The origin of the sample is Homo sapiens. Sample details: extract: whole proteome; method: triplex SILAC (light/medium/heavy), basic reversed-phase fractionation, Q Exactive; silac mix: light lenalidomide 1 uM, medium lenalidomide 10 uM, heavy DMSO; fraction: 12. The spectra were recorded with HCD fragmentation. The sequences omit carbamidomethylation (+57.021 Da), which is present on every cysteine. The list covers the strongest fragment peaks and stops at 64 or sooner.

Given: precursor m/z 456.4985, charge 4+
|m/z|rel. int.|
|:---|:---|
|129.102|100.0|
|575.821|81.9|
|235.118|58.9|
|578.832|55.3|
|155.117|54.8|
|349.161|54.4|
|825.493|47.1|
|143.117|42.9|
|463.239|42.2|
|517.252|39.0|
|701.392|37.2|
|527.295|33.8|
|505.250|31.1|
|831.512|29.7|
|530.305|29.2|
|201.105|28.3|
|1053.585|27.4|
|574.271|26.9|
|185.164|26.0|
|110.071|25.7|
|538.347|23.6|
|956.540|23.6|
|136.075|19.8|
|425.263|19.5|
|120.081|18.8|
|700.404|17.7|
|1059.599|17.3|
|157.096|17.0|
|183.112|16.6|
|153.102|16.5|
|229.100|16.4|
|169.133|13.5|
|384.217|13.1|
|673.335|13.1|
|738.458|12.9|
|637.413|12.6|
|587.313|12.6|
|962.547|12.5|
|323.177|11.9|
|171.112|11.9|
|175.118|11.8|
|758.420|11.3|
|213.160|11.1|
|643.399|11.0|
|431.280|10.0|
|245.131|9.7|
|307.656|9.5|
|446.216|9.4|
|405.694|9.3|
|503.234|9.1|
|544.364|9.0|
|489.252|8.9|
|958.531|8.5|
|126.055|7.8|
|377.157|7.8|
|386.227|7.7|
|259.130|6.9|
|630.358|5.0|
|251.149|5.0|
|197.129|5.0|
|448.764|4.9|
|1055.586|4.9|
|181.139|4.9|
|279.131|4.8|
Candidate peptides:
  GVPHNPAPPMSTVIHIR, 99%
Chemical formula: C81H131N25O21S; Precursor error: -1.3 ppm; Intensity explained: 43%; Protein: Interferon-induced transmembrane protein 2 (IFITM2, Q01629); Protein's organism: Homo sapiens; Observed mass: 1821.965 Da
Annotation:
ion	m/z
a2	129.102
y10^2	575.821
internal PHN	349.161
y7	825.493
internal PHNPA	517.252
y9^2	527.295
b5	505.250
y9	1053.585
imm H	110.071
y4	538.347
y8	956.540
y3	425.263
b2	157.096
y10^3	384.217
b7	673.335
y6	738.458
y5	637.413
y1	175.118
internal PHNP	446.216